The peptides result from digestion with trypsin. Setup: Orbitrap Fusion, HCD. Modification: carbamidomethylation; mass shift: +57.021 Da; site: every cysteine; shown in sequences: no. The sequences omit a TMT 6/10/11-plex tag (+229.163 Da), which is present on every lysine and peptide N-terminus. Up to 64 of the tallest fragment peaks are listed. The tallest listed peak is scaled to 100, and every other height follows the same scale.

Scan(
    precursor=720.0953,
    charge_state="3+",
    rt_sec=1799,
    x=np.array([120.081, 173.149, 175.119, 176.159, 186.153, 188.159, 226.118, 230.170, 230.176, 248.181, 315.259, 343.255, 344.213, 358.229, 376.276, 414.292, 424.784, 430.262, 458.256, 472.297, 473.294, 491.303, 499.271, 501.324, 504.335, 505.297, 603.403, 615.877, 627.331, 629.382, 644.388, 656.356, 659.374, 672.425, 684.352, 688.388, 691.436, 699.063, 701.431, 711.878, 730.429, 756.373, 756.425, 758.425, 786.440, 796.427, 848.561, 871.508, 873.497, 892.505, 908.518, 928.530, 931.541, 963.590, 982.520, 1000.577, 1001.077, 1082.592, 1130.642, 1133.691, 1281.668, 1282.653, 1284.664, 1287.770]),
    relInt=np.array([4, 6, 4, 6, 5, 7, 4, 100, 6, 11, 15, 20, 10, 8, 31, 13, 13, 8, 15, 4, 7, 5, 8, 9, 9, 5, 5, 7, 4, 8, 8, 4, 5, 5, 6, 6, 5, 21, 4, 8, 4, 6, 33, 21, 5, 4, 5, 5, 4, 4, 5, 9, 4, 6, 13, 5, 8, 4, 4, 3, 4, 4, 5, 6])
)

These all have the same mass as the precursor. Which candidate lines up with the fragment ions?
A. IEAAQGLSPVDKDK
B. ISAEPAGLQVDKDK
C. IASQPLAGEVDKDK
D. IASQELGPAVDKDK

The peptide is IASQELGPAVDKDK (D).

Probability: 0.99
Explained peaks:
230.170 → intact tag
376.276 → y1
758.425 → b5
343.255 → b1
315.259 → a1
414.292 → b2
424.784 → y3^2+
928.530 → b7
501.324 → b3
644.388 → y8^2+
629.382 → b4
615.877 → y7^2+
473.294 → y2-18
1287.770 → y8
963.590 → y4
871.508 → b6
908.518 → y13^2+
491.303 → y2
848.561 → y3
730.429 → a5
226.118 → int. GPA
1133.691 → y6